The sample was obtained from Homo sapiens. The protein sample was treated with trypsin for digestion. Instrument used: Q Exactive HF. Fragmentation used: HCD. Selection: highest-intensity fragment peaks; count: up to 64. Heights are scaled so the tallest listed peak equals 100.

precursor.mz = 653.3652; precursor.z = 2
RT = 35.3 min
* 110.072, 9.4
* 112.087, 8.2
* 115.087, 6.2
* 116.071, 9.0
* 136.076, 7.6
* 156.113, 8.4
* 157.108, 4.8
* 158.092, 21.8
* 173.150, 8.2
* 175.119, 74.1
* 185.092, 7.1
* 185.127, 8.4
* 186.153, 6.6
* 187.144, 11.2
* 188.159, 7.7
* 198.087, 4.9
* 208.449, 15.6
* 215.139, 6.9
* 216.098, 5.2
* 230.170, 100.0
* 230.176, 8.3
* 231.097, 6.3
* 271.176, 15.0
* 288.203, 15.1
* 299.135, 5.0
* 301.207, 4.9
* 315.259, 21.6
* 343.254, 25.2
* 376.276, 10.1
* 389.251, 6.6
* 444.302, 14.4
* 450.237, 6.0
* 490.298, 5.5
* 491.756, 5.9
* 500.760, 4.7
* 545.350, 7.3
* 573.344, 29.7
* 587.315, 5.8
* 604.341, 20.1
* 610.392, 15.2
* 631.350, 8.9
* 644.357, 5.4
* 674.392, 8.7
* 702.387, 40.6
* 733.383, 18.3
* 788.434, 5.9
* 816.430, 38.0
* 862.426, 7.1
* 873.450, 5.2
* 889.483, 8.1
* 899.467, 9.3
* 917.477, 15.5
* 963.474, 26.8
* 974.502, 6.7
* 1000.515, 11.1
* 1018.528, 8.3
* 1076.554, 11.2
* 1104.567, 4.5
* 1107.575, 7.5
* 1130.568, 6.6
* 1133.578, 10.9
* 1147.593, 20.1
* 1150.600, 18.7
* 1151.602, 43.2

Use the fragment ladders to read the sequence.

At charge 2+, a precursor m/z of 653.3652 gives a neutral mass of 1304.716 Da.

With water plus a proton (19.018) as the starting point, the y ladder from the C-terminus reads:
y1 175.119: +156.101 = R
y2 288.203: +113.084 = L/I
y3 389.251: +101.048 = T
y4 490.298: +101.047 = T
y5 604.341: +114.043 = N
y6 733.383: +129.042 = E
y7 862.426: +129.043 = E
y8 963.474: +101.048 = T
Subtracting the last y ion from MH+: 342.25 = L/I with the terminal +229.16

b fragments, read from the N-terminus, starting with one proton (1.007):
b1 343.254: +342.247 = L/I with the terminal +229.16
b2 444.302: +101.048 = T
b3 573.344: +129.042 = E
b4 702.387: +129.043 = E
b5 816.430: +114.043 = N
b6 917.477: +101.047 = T
b7 1018.528: +101.051 = T
From the last b ion to the whole peptide (MH+, less water): 269.18 = a gap (could be L/I + R, in either order)

The matched peptide is (tmt)-LTEENTTLR, calculated mass 1304.714 Da. These steps cannot tell L from I.

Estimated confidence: 0.99
Fragment assignments:
175.119 y1
288.203 y2
389.251 y3
490.298 y4
604.341 y5
733.383 y6
862.426 y7
963.474 y8
343.254 b1
444.302 b2
573.344 b3
702.387 b4
816.430 b5
917.477 b6
1018.528 b7
157.108 y1-H2O
158.092 y1-NH3
271.176 y2-NH3
587.315 y5-NH3
899.467 b6-H2O
1000.515 b7-H2O
315.259 a1
545.350 a3
674.392 a4
788.434 a5
889.483 a6
644.357 precursor-H2O++
187.144 int(TL-CO)
198.087 int(NT-H2O)
215.139 int(TL)
216.098 int(NT)
231.097 int(TE)
112.087 immonium R-NH3
230.170 tag ion